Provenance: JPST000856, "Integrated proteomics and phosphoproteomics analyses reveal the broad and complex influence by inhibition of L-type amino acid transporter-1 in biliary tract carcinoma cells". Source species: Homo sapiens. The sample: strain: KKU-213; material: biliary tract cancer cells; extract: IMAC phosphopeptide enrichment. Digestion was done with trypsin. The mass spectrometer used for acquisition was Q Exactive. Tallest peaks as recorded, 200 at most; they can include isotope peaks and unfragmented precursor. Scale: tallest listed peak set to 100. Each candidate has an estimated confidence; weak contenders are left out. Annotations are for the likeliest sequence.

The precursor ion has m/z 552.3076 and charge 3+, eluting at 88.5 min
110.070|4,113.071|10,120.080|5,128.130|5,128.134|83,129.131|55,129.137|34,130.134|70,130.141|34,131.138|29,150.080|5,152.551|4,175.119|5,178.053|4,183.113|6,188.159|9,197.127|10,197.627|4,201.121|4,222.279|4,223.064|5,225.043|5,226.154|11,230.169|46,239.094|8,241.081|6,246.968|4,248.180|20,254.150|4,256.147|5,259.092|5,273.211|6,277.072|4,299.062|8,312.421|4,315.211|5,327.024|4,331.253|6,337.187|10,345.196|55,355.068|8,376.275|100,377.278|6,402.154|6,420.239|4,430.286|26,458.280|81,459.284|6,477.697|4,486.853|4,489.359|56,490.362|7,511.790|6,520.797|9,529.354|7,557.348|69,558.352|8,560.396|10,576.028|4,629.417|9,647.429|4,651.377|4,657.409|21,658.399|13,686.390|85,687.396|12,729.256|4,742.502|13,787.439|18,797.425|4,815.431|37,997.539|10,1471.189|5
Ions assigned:
y1 +K[+229.1629] 376.275
y2 +L 489.359
y3 +A 560.396
b1 +[+229.1629]-D 345.196
b2 +I 458.280
b3 +V 557.348
b4 +E 686.390
b5 +E 815.431
y4-H3PO4 629.417
y4-H3PO4++ 315.211
y5-H3PO4 742.502
b5-H2O 797.425
b7-H3PO4 997.539
a2 430.286
a3 529.354
a4 658.399
a5 787.439
int. EE-H2O 241.081
int. EE 259.092
tag ion 230.169
reporter ion 128.130
reporter ion 128.134
reporter ion 129.131
reporter ion 129.137
reporter ion 130.134
reporter ion 130.141
reporter ion 131.138
y1 isotope 377.278
b2 isotope 459.284
y2 isotope 490.362
b3 isotope 558.352
b4 isotope 687.396
Match: [+229.1629]-DIVEELS[+79.9663]ALK[+229.1629]
Certainty: almost certain
Calculated mass: 1653.8996 Da | Precursor error: +0.8 ppm | Share of listed intensity explained: 79% | Backbone bonds with an ion: 8 of 9 | Source protein: Proliferation marker protein Ki-67 (MKI67, P46013) | Taxon: Homo sapiens | Precursor neutral mass: 1653.901 Da